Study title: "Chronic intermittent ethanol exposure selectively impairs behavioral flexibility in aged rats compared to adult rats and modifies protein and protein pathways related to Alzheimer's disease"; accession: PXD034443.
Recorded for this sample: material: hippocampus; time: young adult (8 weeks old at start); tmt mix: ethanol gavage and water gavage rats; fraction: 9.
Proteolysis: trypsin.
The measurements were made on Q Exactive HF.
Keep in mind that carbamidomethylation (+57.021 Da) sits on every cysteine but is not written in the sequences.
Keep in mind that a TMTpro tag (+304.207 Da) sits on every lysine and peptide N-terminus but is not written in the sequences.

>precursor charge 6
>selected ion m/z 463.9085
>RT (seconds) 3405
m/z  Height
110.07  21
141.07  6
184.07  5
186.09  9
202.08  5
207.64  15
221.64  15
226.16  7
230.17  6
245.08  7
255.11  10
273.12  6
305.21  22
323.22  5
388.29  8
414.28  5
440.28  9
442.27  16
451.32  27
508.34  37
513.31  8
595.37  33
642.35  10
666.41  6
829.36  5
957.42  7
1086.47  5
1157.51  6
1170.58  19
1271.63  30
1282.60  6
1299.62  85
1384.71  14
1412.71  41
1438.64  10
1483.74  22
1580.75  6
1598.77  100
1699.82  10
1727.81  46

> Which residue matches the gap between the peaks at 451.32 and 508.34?
Gap of 57.02 observed, consistent with residue mass 57.02 for glycine (G).

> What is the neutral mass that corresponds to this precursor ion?
It is 2777.407 Da, since (m/z − 1.00728) × 6 gives that value.

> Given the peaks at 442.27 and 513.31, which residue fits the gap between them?
A difference of 71.04 is observed; it matches alanine (A), residue mass 71.04.

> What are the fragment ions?
y1 +K 451.32 | y1^2 226.16 | y2 +G 508.34 | y3 +S 595.37 | y4 +A 666.41 | b1 +H 442.27 | b1^2 221.64 | b2 +A 513.31 | b3 +E 642.35 | b7 1170.58 | b8 +E 1299.62 | b9 +L 1412.71 | b10 +A 1483.74 | b11 +D 1598.77 | b12 +E 1727.81 | b8-NH3 1282.60 | b11-H2O 1580.75 | a1 414.28 | a8 1271.63 | a9 1384.71 | a12 1699.82 | int. NS-H2O 184.07 | int. AN 186.09 | int. NS 202.08 | int. DE 245.08 | int. ANS-H2O 255.11 | int. ANS 273.12 | immonium H 110.07 | tag ion 305.21

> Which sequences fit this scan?
HAEQERDELADEIANSASGK, probability 99%

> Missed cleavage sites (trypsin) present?
After R6; 1 in total.

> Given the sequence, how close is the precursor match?
Expected m/z 463.9086; deviation -0.1 ppm.